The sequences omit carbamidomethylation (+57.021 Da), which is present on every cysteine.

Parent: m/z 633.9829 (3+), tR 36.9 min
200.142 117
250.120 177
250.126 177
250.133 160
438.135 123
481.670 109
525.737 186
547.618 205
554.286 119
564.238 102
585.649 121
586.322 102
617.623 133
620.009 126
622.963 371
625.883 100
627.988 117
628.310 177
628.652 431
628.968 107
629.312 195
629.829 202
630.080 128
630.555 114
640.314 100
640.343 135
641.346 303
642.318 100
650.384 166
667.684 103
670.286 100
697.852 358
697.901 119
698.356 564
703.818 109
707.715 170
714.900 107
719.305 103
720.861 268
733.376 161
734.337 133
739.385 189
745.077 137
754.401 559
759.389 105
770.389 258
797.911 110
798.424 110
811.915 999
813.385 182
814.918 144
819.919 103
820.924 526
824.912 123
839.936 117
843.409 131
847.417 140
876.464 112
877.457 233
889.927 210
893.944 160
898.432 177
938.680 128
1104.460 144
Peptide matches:
#1 NYDLDTAKEEAYQLVK (confidence 0.90)
PTMs: none
Formula: C84H130N20O30
Monoisotopic mass: 1898.9262 Da
Mass error: +0.4 ppm
Backbone bonds with an ion: 6 of 15
From protein: Guanylate kinase (gmk, A0A1G5CI85)
Position in protein: 170-185
Identified fragments:
200.142 117 none
250.120 177 a2
250.126 177 none
250.133 160 none
438.135 123 none
481.670 109 none
525.737 186 b9^2
547.618 205 none
554.286 119 none
564.238 102 none
585.649 121 none
586.322 102 none
617.623 133 none
620.009 126 none
622.963 371 none
625.883 100 none
627.988 117 none
628.310 177 precursor-NH3^3
628.652 431 none
628.968 107 none
629.312 195 none
629.829 202 none
630.080 128 none
630.555 114 none
640.314 100 none
640.343 135 y11^2
641.346 303 none
642.318 100 none
650.384 166 y5
667.684 103 none
670.286 100 none
697.852 358 y12^2
697.901 119 none
698.356 564 y12^2+i
703.818 109 none
707.715 170 none
714.900 107 none
719.305 103 none
720.861 268 none
733.376 161 none
734.337 133 none
739.385 189 none
745.077 137 none
754.401 559 y13^2
759.389 105 none
770.389 258 none
797.911 110 none
798.424 110 none
811.915 999 y14^2
813.385 182 none
814.918 144 none
819.919 103 none
820.924 526 none
824.912 123 none
839.936 117 none
843.409 131 none
847.417 140 none
876.464 112 none
877.457 233 none
889.927 210 none
893.944 160 none
898.432 177 none
938.680 128 none
1104.460 144 none

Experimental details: The material is from Flavobacterium sp. F52. Sample conditions: material: whole cells; medium: minimal A medium with glucose. Enzyme used for proteolysis: trypsin. Recorded on Orbitrap Fusion.